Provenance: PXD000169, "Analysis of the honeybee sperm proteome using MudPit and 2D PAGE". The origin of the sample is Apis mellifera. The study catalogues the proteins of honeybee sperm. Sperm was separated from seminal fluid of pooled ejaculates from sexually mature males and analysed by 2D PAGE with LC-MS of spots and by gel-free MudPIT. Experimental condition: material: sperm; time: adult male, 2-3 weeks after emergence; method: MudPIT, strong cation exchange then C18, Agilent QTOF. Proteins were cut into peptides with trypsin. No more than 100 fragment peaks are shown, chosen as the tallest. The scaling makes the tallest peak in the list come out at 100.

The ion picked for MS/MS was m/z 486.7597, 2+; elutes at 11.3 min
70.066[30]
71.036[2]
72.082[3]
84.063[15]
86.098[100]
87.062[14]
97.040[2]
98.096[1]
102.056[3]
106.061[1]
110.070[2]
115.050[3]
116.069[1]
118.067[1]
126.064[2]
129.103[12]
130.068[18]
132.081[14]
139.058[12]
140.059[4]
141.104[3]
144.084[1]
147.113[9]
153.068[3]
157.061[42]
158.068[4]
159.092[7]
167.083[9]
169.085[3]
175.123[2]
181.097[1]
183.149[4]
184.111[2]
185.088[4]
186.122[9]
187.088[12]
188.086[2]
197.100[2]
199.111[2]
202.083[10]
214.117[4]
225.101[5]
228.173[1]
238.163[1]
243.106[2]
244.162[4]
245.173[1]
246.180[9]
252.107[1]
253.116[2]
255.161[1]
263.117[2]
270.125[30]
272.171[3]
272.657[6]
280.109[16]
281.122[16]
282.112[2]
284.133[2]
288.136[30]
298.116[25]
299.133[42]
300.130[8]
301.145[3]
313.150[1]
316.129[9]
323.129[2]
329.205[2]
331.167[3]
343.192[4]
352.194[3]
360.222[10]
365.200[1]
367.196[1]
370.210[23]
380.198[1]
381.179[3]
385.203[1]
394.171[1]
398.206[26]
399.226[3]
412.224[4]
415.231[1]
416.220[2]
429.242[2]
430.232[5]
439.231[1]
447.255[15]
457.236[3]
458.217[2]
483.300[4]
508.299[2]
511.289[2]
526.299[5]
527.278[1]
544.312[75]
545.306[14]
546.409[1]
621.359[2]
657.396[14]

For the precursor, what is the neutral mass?
By the relation M = (m/z − 1.00728) × 2, M is 971.505 Da.

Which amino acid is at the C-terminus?
Lysine, i.e. K.

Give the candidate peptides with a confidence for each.
EWIPSNVK (confidence 99%)

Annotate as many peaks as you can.
P immonium 70.066; V immonium 72.082; L/I immonium 86.098; a(1) 102.056; y(1)-18 129.103; y(1) 147.113; W immonium 159.092; internal PS-18 167.083; internal PS 185.088; internal NV-28 186.122; internal SN 202.083; internal NV 214.117; y(2)-18 228.173; y(2) 246.180; y(5)^2 272.657; internal PSN-18 281.122; a(2) 288.136; b(2)-18 298.116; internal PSN 299.133; internal PSN iso1 300.130; b(2) 316.129; y(6)^2 329.205; y(3)-17 343.192; y(3) 360.222; internal PSNV 398.206; internal IPSN 412.224; y(4)-18 429.242; y(4)-17 430.232; y(4) 447.255; y(5)-18 526.299; y(5)-17 527.278; y(5) 544.312; y(5) iso1 545.306; y(6) 657.396

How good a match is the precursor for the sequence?
theoretical_mz=486.7611; error=-2.9 ppm.